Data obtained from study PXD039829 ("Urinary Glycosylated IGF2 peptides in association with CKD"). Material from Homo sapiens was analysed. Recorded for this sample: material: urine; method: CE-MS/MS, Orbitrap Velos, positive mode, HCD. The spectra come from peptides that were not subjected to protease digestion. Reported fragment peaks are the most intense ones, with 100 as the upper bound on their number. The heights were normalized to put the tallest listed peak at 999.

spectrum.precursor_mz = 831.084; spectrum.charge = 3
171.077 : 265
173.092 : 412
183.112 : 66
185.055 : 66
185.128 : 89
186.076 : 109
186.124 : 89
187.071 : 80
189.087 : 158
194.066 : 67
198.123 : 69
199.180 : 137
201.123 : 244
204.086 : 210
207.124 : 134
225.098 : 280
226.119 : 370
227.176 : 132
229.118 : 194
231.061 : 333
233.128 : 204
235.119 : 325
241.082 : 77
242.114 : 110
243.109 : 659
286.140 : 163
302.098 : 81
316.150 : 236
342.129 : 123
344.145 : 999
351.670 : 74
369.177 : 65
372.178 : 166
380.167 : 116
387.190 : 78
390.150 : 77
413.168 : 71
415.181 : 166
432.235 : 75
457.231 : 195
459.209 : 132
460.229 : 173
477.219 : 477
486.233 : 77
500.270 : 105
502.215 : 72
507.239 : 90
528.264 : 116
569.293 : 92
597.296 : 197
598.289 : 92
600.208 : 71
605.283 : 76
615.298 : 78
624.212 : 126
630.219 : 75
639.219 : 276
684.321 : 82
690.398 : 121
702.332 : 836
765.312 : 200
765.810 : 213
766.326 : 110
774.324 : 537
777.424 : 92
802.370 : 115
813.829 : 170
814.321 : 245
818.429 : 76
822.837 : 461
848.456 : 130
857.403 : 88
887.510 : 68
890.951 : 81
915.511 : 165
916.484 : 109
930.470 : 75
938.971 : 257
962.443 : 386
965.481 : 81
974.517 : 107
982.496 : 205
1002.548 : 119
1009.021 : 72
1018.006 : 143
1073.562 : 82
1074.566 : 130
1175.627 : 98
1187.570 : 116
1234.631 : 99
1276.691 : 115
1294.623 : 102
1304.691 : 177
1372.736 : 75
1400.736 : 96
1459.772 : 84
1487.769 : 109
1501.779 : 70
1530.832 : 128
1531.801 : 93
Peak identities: [(243.109, "y2+"), (380.167, "y3+"), (477.219, "y4+"), (605.283, "y6+"), (702.332, "y7+"), (351.670, "y7++"), (962.443, "y9+"), (1187.570, "y11+"), (938.971, "y17++"), (982.496, "y18++"), (1018.006, "y19++"), (1074.566, "y20++"), (231.061, "b2+"), (344.145, "b3+"), (457.231, "b4+"), (528.264, "b5+"), (615.298, "b6+"), (1175.627, "b11+"), (1304.691, "b12+"), (225.098, "y2-H2O+"), (459.209, "y4-H2O+"), (684.321, "y7-H2O+"), (930.470, "y17-NH3++"), (1009.021, "y19-H2O++"), (597.296, "b6-H2O+"), (316.150, "a3+"), (500.270, "a5+"), (1276.691, "a12+"), (226.119, "PGA internal"), (372.178, "PHH internal"), (460.229, "PGAPH internal"), (486.233, "PQPY internal"), (690.398, "PPRLPE internal")]
Suggested sequence: DDILASPPRLPEPQPYPGAPHHS
Certainty: almost certain, 99%
Elemental formula: C112H167N31O34 | Calculated mass: 2490.2292 Da | Intensity explained: 46% | Cleavages seen: 13 of 22 | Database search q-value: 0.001 | Protein match: Collagen alpha-1(XVIII) chain (COL18A1, P39060) | Observed mass: 2490.230 Da